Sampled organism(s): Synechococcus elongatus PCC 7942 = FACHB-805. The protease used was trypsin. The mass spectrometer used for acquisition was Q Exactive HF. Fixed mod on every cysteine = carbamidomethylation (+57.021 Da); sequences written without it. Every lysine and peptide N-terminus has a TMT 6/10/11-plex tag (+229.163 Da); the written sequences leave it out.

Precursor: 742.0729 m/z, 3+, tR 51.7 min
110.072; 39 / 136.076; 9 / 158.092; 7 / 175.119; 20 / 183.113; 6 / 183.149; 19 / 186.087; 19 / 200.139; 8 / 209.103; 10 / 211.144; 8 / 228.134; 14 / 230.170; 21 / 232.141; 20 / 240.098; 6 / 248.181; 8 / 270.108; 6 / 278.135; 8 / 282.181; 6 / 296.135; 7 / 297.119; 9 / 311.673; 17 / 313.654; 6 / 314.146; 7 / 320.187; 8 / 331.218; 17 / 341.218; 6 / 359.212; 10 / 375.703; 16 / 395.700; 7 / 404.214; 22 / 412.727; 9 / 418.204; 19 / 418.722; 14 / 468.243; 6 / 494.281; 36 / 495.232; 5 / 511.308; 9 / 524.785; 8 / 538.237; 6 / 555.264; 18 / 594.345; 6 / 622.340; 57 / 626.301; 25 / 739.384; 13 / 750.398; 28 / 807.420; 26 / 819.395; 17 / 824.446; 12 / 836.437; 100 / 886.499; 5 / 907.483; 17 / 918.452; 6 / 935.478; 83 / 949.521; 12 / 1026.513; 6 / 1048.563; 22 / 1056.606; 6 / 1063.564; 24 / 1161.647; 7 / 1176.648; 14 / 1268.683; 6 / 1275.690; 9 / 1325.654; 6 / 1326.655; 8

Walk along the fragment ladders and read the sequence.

Taking the precursor at m/z 742.0729 with its charge of 3+, we get a neutral mass of 2223.197 Da.

From the C-terminus, the y series, with water plus one proton (19.018) as its origin:
y1 175.119: +156.101 = R
y2 232.141: +57.022 = G
y? 418.204: +186.063 = perhaps W, or A + D, or E + G (order unknown)
y? 555.264: +137.060 = H
y? 626.301: +71.037 = A
y? 739.384: +113.083 = L/I
y? 836.437: +97.053 = P
y? 949.521: +113.084 = L/I
y? 1063.564: +114.043 = N
y? 1176.648: +113.084 = L/I
Final y -> MH+: 1047.56 = a stretch of undetermined residues

Here is the b series, read from the N-terminus and starting from a proton (1.007):
b1 331.218: +330.211 = T with the terminal +229.16
b2 494.281: +163.063 = Y
b3 622.340: +128.059 = Q
b4 750.398: +128.058 = Q
b5 807.420: +57.022 = G
b6 935.478: +128.058 = Q
b7 1048.563: +113.085 = L/I
b8 1161.647: +113.084 = L/I
b9 1275.690: +114.043 = N

Sequence with mass gaps: TYQQGQLLNLPLAH(186.063 Da)GR. Read L as L or I.

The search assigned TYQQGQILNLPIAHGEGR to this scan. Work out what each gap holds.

186.063 = GE (calculated 186.064)
Whole peptide: calculated 2223.196 Da, measured 2223.197.

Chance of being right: 99%
Identified fragments:
* 110.072 = imm(H)
* 136.076 = imm(Y)
* 158.092 = y1-NH3+
* 175.119 = y1+
* 183.149 = LP-CO internal
* 186.087 = QG internal
* 200.139 = LN-CO internal
* 209.103 = AH internal
* 211.144 = LP internal
* 228.134 = LN internal
* 230.170 = tag ion
* 232.141 = y2+
* 278.135 = y5++
* 282.181 = PIA internal
* 313.654 = y6++
* 314.146 = QQG internal
* 331.218 = b1+
* 341.218 = ILN internal
* 418.204 = y4+
* 418.722 = y8++
* 494.281 = b2+
* 538.237 = y5-NH3+
* 555.264 = y5+
* 594.345 = a3+
* 622.340 = b3+
* 626.301 = y6+
* 739.384 = y7+
* 750.398 = b4+
* 807.420 = b5+
* 836.437 = y8+
* 907.483 = a6+
* 918.452 = b6-NH3+
* 935.478 = b6+
* 949.521 = y9+
* 1048.563 = b7+
* 1063.564 = y10+
* 1161.647 = b8+
* 1176.648 = y11+
* 1275.690 = b9+